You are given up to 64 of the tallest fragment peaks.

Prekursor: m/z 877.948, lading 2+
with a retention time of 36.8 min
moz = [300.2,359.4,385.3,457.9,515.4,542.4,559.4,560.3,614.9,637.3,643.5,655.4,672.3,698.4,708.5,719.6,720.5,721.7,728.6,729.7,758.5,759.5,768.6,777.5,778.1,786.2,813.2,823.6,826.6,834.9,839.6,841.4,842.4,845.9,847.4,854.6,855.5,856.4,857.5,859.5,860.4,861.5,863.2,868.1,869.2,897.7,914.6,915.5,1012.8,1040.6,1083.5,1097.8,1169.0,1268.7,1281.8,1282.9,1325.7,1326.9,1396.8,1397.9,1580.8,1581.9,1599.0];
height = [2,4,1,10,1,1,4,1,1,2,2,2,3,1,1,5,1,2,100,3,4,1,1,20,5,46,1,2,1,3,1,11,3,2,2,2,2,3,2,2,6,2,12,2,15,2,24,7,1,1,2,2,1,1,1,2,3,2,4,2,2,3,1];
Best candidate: SPDIGGGAADAQRAEALR
Reliability: 0.99
PTMs: none
Theoretical neutral mass: 1753.8707 Da
Backbone bonds with an ion: 7 of 17
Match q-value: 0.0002
Observed mass: 1753.881 Da
Stretches of unproven order: S1-P2, I4-G5, G6-A8, A9-D10, A11-R13, A14-E15, A16-R18
Fragment annotation: y3 = 359.4, y5 = 559.4, y5 isotope = 560.3, b8-H2O = 637.3, y13++ = 643.5, b8 = 655.4, y15-H2O++ = 719.6, y15++ = 728.6, y16++ = 786.2, b10 = 841.4, b10 isotope = 842.4, prec-H2O++ = 869.2, y8-NH3 = 897.7, y8 = 914.6, y8 isotope = 915.5, y14-NH3 = 1325.7, y14-NH3 isotope = 1326.9, b15 = 1396.8, b15 isotope = 1397.9

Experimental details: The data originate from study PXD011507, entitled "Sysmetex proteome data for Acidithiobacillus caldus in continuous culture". Source organism: Acidithiobacillus caldus. Reference proteome of the acidophilic sulfur-oxidising bacterium Acidithiobacillus caldus grown axenically in continuous culture, part of a biomining project studying planktonic and biofilm cells of single and mixed acidophile cultures on chalcopyrite. Sample details: strain: DSM 8584; genome: GCF_000175575.2; setting: axenic continuous culture, 38 °C; medium: Mackintosh basal salt medium with 5 mM potassium tetrathionate, pH 2.0. Digest: trypsin. Fragmentation was carried out by CID, with LTQ Orbitrap Elite as the instrument. MS2 resolution: low (0.5 m/z tolerance).